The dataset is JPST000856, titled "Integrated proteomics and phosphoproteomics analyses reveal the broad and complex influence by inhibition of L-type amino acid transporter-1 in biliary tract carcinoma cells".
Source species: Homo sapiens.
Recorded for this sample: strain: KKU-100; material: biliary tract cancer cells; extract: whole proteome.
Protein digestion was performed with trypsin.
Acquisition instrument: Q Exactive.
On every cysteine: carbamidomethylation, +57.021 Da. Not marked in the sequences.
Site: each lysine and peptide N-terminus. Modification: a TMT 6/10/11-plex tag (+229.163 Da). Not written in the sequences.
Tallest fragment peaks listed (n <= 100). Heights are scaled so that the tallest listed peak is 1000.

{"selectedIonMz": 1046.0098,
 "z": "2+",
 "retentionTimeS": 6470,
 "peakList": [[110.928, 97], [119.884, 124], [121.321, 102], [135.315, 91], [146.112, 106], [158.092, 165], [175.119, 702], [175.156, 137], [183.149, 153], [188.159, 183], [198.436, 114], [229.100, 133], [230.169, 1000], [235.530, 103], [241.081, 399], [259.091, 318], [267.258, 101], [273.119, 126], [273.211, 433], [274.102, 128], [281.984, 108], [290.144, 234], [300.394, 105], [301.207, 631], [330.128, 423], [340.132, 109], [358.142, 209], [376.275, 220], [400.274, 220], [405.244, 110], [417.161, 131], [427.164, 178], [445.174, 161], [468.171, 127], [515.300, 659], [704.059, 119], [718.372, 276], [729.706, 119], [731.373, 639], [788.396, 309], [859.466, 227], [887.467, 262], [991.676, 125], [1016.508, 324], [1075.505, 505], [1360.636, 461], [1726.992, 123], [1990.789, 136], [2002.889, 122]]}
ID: AVDTDGVEPMESVLEDR
Assignment confidence: 0.99
Not ruled out: nothing close
Molecular formula: C84[13C]4H144N21[15N]O34S; Calculated monoisotopic mass: 2090.0041 Da; Precursor error: +0.5 ppm; Share of listed intensity explained: 65%; Bonds covered: 10 of 16; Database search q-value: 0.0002; Observed mass: 2090.005 Da
Fragment matches: y1 175.119, y2 290.144, y6 718.372, y9 1075.505, y12 1360.636, b1 301.207, b2 400.274, b3 515.300, b5 731.373, b6 788.396, b7 887.467, b8 1016.508, y1-NH3 158.092, y2-NH3 273.119, a1 273.211, a7 859.466, internal PM 229.100, internal TDG 274.102, internal EPM-H2O 340.132, internal EPM 358.142, internal PMES 445.174, cleaved tag 230.169